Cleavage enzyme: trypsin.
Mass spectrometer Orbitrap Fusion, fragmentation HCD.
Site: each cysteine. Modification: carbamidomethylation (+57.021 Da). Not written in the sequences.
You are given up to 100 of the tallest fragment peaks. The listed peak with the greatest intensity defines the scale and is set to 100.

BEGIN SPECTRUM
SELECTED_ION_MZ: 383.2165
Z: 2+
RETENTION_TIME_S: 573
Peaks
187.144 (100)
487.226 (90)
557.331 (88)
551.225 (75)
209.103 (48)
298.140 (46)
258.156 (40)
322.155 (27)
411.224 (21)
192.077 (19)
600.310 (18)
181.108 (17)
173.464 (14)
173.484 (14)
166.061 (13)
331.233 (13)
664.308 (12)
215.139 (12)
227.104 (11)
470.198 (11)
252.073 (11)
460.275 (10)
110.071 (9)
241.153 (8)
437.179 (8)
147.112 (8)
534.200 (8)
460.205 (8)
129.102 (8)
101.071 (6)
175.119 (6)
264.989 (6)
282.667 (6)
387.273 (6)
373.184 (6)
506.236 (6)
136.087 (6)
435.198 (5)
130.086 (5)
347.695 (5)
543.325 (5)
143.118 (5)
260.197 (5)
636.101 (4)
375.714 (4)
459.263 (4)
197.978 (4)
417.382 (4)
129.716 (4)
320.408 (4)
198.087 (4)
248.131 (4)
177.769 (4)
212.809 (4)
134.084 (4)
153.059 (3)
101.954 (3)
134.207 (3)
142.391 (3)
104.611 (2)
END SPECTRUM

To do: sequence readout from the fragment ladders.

The precursor ion (m/z 383.2165, charge 2+) has a neutral mass of 764.418 Da.

Reading the y ions from the C-terminus, with water plus a proton (19.018) as the start:
y1 147.112: +128.094 = K
y2 260.197: +113.085 = L/I
y3 331.233: +71.036 = A
y4 460.275: +129.042 = E
y5 557.331: +97.056 = P
Last y -> MH+ (whole peptide): 208.09 = maybe A + H; order not shown

The b-ion series, read from the N-terminus, with a start of 1.007 (one proton):
b2 209.103: +208.096 = maybe A + H; order not shown
b4 435.198: +226.095 = maybe E + P; order not shown
b5 506.236: +71.038 = A
Final b -> MH+ less water: 241.18 = maybe K + L/I; order not shown

So far the sequence reads {208.096}PEALK, with masses in place of the unread parts. Read L as L or I.

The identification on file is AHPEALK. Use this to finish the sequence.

AH accounts for the 208.096 gap (calc. 208.096).
Calculated mass 764.418 Da; observed 764.418 Da.

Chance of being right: 0.99
Interpreted peaks: y1 (147.112); y2 (260.197); y3 (331.233); y4 (460.275); y5 (557.331); y6(2+) (347.695); b2 (209.103); b4 (435.198); b5 (506.236); y1-18 (129.102); y1-17 (130.086); a2 (181.108); internal-PEA (298.140); internal-PEAL (411.224); H immonium (110.071)